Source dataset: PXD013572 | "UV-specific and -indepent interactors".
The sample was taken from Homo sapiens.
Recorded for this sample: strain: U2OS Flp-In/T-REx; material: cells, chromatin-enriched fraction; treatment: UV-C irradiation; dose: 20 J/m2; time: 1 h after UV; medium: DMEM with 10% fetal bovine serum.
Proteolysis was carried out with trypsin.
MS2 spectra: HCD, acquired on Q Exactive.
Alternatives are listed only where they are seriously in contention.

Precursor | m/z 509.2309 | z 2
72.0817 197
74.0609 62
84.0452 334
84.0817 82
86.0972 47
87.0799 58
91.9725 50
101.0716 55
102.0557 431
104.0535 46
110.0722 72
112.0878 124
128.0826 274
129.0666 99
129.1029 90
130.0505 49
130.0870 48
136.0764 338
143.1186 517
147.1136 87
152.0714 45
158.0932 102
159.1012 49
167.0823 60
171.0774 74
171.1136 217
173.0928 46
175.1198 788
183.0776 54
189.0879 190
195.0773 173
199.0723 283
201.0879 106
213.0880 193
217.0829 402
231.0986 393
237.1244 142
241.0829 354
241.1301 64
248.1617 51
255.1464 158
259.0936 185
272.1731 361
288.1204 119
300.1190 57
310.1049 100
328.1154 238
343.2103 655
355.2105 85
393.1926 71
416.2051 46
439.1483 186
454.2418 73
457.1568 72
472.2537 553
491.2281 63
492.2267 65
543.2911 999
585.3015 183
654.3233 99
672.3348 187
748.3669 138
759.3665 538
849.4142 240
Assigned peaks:
543.29 y5
175.12 y1
343.21 y3
472.25 y4
759.37 y7
102.06 a1
217.08 ES internal
231.10 a2
272.17 y2
241.08 b2-H2O
84.05 Imm-E-H2O
199.07 ES-H2O internal
328.12 b3-H2O
189.09 ES-CO internal
672.33 y6
259.09 b2
255.15 y2-NH3
112.09 Imm-R-NH3
288.12 SEA internal
201.09 EA internal
158.09 y1-NH3
654.32 y6-H2O
454.24 y4-H2O
457.16 b4-H2O
183.08 EA-H2O internal
173.09 EA-CO internal
Rank 1: EESEAEAPR (high, 99%)
Mods: none | Calculated mass: 1016.4411 Da | Backbone bonds with an ion: 7 of 8 | Protein's organism: Homo sapiens | Precursor neutral mass: 1016.447 Da | Stretches of unproven order: none